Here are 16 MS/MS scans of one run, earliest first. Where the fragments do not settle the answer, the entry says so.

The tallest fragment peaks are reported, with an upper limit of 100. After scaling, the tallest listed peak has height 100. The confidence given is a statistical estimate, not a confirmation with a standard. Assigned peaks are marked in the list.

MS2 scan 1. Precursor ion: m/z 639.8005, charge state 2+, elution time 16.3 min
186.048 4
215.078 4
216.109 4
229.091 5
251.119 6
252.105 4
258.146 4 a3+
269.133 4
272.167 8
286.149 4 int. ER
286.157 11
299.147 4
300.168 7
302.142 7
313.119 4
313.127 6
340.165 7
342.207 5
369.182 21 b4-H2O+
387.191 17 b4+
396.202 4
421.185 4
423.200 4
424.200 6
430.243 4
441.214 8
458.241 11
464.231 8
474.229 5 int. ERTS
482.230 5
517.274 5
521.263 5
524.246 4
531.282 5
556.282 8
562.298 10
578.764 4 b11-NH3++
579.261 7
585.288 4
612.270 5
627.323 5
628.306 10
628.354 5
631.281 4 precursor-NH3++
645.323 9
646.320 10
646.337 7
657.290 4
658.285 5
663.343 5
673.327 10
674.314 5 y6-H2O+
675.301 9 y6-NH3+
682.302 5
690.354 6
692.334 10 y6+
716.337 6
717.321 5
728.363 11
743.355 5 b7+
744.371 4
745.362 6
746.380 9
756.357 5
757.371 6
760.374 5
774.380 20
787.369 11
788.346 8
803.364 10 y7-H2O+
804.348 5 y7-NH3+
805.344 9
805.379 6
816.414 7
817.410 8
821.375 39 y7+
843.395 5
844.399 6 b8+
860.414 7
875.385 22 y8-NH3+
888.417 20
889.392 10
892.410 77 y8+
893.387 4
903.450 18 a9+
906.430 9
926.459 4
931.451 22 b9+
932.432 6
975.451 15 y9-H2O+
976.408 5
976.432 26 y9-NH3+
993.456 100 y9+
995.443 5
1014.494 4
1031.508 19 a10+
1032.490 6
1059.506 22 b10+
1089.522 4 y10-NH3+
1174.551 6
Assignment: DGLTAERTSQNS
Estimated confidence: 99%
Backbone bonds with an ion: 8 of 11

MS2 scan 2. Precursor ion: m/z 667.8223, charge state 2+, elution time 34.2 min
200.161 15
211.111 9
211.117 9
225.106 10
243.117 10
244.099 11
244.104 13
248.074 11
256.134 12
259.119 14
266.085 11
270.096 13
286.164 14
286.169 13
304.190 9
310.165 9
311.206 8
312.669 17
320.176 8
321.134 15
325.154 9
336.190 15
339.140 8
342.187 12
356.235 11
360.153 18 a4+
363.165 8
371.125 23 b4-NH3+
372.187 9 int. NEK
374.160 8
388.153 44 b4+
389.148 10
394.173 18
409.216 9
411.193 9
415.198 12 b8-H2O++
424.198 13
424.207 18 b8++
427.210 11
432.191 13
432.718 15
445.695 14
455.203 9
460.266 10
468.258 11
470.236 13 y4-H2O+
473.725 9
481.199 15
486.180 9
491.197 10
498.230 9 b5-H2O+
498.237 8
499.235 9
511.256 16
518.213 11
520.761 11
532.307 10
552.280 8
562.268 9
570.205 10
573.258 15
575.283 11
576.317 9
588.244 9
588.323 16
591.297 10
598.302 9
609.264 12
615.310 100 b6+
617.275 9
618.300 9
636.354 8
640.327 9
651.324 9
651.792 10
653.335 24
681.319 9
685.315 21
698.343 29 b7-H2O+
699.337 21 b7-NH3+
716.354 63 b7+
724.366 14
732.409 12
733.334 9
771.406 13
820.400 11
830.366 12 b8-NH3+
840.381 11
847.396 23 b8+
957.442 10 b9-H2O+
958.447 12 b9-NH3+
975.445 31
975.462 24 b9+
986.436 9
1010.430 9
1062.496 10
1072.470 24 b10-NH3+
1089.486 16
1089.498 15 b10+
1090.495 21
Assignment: SGNEKVTMQNLN
Estimated confidence: 99%
Backbone bonds with an ion: 6 of 11

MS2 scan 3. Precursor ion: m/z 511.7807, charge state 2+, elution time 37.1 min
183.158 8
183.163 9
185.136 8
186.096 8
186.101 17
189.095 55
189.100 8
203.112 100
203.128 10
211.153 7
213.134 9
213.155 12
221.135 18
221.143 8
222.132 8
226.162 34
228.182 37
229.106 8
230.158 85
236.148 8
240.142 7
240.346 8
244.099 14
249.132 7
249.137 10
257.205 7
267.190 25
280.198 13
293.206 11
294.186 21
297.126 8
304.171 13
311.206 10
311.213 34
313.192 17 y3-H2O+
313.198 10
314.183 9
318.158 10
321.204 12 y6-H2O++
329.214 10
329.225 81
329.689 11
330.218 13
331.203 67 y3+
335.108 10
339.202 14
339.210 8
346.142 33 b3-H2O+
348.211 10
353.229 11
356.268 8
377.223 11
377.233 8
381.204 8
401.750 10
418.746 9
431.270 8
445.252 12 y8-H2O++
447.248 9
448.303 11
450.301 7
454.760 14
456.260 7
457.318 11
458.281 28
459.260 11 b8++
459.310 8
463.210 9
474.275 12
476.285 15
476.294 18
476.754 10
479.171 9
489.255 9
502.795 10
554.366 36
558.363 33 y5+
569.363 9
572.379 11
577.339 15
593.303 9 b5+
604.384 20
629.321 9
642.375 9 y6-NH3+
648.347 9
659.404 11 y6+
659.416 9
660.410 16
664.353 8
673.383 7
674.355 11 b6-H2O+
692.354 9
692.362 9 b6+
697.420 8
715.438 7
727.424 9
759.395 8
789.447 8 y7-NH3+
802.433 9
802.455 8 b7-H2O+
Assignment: DTFTKVKPS
Estimated confidence: 98%
Backbone bonds with an ion: 5 of 8

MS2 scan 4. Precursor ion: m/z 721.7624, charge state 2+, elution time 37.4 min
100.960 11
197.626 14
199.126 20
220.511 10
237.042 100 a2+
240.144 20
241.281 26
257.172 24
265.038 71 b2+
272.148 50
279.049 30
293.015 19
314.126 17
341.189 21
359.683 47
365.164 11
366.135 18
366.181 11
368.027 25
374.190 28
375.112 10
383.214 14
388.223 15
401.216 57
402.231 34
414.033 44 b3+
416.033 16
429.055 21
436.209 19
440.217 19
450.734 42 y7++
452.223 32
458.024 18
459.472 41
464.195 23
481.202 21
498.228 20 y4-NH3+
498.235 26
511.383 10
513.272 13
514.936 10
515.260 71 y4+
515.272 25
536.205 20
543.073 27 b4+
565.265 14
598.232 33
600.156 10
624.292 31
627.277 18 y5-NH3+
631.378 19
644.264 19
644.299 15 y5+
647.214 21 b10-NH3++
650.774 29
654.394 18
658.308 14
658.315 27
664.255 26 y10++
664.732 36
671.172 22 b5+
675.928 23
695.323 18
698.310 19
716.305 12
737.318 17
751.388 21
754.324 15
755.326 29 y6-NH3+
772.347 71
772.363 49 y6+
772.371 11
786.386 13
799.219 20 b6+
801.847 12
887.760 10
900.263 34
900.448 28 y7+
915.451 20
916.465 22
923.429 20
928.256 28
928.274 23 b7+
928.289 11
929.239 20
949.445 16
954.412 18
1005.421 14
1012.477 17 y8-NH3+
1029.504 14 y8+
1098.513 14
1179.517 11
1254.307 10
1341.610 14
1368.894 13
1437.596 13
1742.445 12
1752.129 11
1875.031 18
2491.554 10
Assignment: DC[+45.9877]C[+45.9877]EKQEPERN
Estimated confidence: 90%

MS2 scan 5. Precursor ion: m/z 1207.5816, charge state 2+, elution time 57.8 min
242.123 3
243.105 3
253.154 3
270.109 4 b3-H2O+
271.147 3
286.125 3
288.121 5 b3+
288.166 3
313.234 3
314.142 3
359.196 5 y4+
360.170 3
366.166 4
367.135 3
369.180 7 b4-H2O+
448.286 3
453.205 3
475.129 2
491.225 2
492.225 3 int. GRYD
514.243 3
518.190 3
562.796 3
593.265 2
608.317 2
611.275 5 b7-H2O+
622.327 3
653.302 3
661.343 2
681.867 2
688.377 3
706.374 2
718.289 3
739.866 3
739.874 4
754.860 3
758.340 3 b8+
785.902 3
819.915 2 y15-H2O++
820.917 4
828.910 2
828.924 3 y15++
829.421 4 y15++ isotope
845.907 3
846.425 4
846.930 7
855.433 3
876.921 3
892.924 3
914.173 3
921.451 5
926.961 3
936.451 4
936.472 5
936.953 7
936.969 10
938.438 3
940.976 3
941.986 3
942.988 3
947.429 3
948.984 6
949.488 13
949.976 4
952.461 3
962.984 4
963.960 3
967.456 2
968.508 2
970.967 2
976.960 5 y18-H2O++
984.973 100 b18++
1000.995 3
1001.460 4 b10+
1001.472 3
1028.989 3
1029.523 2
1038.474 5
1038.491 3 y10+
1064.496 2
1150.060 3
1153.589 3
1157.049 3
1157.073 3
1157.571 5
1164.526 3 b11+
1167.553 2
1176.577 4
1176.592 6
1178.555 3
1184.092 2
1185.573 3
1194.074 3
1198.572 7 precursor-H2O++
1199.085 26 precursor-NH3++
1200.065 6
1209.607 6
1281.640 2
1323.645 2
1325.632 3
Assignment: ESAVGNAESRYVLTGRYDSAPAT
Estimated confidence: 80%

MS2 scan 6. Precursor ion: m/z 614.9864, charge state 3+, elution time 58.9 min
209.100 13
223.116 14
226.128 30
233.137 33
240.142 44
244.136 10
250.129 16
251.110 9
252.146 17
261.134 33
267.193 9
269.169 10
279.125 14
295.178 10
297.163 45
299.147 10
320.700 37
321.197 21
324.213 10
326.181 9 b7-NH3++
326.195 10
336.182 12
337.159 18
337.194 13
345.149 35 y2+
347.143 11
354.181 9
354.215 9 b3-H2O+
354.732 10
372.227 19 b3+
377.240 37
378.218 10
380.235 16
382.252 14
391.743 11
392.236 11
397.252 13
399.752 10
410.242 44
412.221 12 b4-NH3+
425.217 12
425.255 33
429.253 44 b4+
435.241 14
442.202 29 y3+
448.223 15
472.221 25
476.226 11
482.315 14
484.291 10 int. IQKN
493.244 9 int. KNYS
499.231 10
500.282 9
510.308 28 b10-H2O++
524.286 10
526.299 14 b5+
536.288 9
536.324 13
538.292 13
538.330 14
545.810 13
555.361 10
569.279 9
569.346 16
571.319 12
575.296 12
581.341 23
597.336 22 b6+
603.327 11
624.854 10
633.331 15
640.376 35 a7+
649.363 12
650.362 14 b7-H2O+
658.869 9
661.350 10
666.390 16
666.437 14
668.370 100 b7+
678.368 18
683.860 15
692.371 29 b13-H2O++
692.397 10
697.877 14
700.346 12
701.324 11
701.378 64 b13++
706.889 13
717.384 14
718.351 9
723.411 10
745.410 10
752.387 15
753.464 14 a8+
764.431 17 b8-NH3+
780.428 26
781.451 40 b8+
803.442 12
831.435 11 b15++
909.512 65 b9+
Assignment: DKKGPAAIQKNYSPYY
Estimated confidence: 99%
Backbone bonds with an ion: 10 of 15

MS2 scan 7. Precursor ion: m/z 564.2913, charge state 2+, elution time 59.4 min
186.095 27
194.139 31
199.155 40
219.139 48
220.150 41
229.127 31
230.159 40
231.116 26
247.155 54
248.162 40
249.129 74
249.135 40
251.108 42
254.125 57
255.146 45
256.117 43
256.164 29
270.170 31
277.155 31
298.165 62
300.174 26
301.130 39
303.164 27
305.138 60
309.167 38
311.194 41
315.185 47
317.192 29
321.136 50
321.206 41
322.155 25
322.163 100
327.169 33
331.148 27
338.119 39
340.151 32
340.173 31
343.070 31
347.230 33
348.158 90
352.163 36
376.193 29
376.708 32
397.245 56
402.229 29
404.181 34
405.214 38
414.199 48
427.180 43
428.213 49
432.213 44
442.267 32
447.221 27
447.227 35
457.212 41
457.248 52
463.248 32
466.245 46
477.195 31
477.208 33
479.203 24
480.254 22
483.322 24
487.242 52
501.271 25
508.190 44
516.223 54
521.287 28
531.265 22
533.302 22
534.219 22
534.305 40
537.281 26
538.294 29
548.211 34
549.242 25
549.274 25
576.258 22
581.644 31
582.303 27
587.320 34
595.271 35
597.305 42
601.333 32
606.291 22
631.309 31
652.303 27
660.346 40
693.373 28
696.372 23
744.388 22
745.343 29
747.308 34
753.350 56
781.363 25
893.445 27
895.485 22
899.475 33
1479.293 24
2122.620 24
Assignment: no reliable match

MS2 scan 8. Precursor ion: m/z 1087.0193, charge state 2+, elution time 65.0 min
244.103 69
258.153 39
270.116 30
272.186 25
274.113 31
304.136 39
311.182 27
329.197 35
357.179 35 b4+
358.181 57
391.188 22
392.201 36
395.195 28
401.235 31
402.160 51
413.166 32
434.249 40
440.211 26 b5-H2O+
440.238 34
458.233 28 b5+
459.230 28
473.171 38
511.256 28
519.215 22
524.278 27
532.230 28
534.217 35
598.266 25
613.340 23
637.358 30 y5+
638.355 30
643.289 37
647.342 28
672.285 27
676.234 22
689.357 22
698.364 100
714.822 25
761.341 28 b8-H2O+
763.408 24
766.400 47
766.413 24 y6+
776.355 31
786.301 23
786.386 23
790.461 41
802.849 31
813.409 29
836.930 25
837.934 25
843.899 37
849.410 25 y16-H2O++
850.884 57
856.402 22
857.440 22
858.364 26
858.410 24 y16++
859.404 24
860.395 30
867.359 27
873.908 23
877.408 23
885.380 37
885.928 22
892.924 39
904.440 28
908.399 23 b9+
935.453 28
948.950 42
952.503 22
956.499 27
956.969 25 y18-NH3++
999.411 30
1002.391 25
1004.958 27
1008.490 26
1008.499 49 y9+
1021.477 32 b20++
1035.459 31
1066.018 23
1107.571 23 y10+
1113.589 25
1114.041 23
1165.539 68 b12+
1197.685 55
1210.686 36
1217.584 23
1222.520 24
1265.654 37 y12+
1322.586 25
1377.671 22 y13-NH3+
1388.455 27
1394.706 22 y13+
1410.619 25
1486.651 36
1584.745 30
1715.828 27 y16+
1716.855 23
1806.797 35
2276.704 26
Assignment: DGALTGTYESAVGNAESRYVL
Estimated confidence: 90%
Backbone bonds with an ion: 9 of 20

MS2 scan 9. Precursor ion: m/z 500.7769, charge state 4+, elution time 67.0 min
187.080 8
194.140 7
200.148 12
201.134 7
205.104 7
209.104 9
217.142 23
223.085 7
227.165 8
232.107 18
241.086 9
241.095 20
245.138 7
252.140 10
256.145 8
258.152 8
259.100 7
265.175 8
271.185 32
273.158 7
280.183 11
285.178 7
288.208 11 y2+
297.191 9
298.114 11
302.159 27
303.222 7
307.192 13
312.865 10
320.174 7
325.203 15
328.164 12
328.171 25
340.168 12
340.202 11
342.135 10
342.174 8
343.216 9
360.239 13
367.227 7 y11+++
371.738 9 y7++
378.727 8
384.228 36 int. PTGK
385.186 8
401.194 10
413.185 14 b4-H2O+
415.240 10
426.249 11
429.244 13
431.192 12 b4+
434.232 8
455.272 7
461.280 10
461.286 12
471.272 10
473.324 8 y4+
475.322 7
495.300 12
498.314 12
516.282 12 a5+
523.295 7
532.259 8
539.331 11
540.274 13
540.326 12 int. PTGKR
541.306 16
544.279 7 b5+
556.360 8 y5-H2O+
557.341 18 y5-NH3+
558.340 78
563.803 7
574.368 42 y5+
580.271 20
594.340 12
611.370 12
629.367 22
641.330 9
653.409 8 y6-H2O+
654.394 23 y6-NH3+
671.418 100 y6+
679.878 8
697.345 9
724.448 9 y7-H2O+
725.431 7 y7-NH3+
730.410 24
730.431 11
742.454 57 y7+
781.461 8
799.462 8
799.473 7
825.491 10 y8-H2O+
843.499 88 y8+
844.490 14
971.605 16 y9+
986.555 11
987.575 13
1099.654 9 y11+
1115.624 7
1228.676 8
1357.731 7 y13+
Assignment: EPFGLVEEGAKTAPTGKRI
Estimated confidence: 99%
Backbone bonds with an ion: 11 of 18

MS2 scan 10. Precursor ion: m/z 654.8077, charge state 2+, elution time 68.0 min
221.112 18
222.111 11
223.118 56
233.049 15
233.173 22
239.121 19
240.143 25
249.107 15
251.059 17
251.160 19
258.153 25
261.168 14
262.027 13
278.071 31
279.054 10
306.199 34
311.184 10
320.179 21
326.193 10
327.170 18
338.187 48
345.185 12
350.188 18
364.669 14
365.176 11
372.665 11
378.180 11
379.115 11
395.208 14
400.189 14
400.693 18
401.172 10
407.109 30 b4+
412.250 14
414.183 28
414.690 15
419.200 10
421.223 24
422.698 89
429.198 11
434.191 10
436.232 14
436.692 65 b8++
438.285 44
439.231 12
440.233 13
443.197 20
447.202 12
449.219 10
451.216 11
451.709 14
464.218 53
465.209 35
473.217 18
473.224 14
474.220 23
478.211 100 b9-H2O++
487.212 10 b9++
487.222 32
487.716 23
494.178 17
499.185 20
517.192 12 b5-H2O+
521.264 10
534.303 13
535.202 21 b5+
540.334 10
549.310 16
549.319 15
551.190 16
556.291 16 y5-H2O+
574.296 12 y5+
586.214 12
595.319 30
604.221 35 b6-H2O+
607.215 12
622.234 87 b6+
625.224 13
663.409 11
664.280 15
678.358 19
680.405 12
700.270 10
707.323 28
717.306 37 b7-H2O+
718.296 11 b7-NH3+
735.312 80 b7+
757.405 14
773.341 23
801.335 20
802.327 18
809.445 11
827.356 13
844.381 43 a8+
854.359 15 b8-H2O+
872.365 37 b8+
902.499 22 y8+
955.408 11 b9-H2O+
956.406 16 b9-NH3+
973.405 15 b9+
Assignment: AGC[+45.9877]EKSLHTLFG
Estimated confidence: 70%

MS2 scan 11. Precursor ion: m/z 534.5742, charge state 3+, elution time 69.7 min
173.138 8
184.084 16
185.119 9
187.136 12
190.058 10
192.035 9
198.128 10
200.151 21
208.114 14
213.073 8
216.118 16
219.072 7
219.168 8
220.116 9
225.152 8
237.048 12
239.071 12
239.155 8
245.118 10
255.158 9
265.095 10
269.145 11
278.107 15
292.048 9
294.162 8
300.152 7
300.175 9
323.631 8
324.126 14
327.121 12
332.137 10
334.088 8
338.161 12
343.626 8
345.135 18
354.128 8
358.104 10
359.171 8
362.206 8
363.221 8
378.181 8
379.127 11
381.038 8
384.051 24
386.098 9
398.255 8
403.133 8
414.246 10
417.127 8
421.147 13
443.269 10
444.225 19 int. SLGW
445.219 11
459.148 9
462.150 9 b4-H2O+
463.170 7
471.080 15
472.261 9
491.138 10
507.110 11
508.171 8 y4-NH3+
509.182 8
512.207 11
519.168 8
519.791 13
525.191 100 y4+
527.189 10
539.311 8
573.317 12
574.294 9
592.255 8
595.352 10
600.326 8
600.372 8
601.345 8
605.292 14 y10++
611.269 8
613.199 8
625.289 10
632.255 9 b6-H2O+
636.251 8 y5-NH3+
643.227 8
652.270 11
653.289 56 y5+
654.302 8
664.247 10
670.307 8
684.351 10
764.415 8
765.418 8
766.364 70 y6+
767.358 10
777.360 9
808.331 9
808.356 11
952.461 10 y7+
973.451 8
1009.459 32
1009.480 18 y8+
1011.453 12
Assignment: DC[+45.9877]KSLGWLKSNC[+45.9877]R
Estimated confidence: 90%

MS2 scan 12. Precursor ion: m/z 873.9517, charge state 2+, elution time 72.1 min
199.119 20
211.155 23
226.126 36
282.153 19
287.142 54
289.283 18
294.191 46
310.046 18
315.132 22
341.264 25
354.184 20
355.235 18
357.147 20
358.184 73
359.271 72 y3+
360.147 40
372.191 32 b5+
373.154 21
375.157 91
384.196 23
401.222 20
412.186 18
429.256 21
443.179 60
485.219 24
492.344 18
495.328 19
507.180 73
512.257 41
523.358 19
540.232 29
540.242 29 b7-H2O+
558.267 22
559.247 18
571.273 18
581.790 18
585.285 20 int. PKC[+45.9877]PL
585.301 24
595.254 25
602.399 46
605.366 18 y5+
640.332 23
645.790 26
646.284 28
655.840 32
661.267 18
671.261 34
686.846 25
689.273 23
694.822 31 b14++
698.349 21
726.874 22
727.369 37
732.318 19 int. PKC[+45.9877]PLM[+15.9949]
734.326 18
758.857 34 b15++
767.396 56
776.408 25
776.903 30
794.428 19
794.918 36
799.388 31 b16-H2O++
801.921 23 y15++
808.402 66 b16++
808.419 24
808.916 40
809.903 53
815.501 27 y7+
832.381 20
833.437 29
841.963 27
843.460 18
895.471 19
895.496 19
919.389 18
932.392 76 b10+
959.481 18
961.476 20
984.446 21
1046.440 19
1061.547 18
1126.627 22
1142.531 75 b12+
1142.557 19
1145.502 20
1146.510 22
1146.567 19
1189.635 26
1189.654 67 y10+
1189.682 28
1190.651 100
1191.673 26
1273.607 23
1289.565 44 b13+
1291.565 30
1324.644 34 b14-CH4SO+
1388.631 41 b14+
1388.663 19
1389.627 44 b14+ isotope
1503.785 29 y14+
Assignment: GSVGAGEPKC[+45.9877]PLM[+15.9949]VKVL
Estimated confidence: 90%

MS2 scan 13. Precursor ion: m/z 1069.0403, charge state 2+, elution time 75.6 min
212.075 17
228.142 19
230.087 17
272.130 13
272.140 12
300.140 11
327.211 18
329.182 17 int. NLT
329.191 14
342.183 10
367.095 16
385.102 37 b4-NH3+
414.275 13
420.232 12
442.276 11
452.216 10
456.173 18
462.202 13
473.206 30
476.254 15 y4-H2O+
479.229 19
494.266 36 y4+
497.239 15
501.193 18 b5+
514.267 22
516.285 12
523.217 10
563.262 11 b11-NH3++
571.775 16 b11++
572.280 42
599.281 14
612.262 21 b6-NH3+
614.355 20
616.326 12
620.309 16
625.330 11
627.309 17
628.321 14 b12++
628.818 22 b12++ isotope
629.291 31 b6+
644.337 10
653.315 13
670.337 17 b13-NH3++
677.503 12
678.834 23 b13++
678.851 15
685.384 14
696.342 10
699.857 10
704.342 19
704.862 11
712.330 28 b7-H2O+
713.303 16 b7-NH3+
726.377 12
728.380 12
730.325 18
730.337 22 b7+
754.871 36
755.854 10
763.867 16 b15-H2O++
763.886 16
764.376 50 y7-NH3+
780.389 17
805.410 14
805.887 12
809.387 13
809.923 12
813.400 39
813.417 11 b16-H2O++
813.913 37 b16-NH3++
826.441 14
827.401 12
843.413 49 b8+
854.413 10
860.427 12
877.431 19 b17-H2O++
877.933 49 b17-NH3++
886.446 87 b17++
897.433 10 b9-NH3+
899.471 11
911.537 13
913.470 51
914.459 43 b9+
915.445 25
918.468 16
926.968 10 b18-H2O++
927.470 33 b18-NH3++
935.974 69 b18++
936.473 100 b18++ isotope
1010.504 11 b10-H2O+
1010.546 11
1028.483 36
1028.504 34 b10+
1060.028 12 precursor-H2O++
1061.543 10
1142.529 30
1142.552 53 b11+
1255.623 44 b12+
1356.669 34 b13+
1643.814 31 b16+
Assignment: DNN[+0.9840]GVKTIANNLTSTVQVFT
Estimated confidence: 50%
Runners-up: DN[+0.9840]NGVKTIANNLTSTVQVFT (45%)
Localization is not certain.

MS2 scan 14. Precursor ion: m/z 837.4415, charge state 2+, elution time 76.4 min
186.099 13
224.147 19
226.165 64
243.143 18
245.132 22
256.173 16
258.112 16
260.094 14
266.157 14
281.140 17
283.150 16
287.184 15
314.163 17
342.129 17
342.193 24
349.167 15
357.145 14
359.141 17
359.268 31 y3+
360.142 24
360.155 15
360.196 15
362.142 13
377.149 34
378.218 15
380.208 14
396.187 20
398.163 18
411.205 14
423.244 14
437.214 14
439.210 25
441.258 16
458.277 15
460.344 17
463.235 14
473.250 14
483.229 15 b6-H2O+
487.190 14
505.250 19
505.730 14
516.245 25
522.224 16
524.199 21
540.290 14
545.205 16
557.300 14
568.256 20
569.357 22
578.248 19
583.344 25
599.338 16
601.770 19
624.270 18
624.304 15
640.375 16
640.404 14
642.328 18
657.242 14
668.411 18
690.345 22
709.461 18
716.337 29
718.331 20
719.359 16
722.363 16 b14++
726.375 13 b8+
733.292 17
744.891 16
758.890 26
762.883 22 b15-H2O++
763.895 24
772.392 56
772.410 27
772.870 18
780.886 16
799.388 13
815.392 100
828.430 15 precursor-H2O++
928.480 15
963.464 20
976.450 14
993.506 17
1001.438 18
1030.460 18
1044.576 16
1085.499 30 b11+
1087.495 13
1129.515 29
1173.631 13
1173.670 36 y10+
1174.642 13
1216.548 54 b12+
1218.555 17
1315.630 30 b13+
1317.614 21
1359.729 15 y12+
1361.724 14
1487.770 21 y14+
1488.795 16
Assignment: SVGAGEPKC[+45.9877]PLMVKVL
Estimated confidence: 35%

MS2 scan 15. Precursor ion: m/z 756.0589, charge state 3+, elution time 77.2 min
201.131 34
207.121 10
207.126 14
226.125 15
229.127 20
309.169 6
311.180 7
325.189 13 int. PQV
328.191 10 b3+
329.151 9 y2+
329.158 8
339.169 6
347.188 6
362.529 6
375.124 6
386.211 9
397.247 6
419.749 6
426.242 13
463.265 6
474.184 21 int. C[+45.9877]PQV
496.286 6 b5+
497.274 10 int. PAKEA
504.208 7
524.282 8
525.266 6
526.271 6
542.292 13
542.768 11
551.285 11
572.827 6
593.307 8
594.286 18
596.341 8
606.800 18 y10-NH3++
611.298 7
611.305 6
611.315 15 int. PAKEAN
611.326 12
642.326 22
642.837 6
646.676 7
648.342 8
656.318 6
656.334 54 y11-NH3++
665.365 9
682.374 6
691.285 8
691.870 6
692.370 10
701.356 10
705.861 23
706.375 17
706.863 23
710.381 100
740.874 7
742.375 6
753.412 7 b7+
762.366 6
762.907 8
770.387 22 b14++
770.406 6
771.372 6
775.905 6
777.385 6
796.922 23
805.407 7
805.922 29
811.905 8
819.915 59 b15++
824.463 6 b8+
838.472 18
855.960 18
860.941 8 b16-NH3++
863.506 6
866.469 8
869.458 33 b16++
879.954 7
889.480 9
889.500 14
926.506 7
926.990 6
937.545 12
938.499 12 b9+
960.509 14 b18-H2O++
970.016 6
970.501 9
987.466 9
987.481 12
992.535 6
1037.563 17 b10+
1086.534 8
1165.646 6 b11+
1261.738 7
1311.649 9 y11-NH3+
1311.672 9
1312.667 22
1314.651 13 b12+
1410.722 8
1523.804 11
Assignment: DLVPAKEANVKC[+45.9877]PQVVISFY
Estimated confidence: 90%

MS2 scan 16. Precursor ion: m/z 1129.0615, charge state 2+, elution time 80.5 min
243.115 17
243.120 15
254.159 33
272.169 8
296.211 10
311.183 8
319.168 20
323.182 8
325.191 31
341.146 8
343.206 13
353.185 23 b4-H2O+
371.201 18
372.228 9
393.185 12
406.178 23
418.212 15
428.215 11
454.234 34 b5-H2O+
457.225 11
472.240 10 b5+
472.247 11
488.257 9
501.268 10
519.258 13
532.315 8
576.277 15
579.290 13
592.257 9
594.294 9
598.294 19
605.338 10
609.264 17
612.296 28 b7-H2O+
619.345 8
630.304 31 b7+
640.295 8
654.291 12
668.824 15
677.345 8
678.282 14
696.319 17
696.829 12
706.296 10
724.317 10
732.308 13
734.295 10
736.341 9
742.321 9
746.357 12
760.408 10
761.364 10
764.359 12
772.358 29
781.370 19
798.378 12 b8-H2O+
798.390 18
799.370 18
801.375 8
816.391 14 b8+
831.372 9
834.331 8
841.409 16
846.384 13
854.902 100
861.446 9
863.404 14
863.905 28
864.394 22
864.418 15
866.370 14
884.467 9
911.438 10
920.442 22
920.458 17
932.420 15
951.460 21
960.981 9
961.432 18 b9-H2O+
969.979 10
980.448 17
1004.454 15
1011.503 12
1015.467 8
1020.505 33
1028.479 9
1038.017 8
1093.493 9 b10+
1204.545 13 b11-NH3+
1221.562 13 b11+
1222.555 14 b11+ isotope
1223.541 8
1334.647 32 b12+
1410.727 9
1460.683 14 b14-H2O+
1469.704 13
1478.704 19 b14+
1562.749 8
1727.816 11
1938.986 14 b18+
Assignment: EAGITGTWYNQLGSTFIVTAGA
Estimated confidence: 90%
Backbone bonds with an ion: 8 of 21

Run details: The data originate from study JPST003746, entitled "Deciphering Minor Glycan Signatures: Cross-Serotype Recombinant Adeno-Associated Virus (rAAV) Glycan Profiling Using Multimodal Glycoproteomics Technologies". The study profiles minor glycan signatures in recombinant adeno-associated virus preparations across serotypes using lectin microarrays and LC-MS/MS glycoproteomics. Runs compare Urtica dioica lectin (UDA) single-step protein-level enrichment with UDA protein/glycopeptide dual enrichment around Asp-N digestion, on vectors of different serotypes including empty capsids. The digestion used Asp-N. Data were collected on timsTOF fleX MALDI-2.